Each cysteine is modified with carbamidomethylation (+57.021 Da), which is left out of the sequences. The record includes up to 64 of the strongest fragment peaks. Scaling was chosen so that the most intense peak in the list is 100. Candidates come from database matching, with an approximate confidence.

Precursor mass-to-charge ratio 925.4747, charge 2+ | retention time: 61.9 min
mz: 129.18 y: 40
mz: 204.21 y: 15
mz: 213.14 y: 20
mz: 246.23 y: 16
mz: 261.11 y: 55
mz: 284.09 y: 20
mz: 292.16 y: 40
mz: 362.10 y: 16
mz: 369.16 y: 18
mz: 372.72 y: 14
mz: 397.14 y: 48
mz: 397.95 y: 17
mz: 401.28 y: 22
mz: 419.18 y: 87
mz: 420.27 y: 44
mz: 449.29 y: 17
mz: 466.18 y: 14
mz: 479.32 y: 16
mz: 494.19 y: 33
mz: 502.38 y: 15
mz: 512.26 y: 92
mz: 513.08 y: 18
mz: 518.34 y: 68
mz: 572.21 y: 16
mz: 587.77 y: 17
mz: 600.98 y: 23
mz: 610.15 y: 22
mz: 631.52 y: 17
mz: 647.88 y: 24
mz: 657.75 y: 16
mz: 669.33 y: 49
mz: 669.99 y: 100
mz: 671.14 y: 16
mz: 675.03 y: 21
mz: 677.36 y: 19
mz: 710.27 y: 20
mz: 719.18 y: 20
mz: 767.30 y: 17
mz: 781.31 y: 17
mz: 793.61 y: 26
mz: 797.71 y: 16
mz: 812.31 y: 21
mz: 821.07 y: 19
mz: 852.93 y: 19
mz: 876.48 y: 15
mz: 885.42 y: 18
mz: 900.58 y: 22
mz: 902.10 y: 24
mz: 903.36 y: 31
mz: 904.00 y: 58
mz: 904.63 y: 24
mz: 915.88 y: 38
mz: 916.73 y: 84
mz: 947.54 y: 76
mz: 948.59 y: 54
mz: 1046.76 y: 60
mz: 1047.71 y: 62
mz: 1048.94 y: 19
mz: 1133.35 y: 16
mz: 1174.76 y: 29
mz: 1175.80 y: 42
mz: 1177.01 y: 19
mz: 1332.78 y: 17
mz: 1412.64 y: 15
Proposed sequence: unidentified

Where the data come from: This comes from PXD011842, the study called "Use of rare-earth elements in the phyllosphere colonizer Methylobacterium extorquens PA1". Sample organism: Methylorubrum extorquens PA1. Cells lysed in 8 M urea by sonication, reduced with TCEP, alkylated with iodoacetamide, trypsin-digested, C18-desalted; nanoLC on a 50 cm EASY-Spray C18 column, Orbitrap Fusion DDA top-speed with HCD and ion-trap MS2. Sample conditions: strain: PA1; material: bacterial cells. The digestion used trypsin. Instrument and fragmentation method: Orbitrap Fusion, HCD. Fragments were measured at unit resolution, so match them within 0.5 m/z.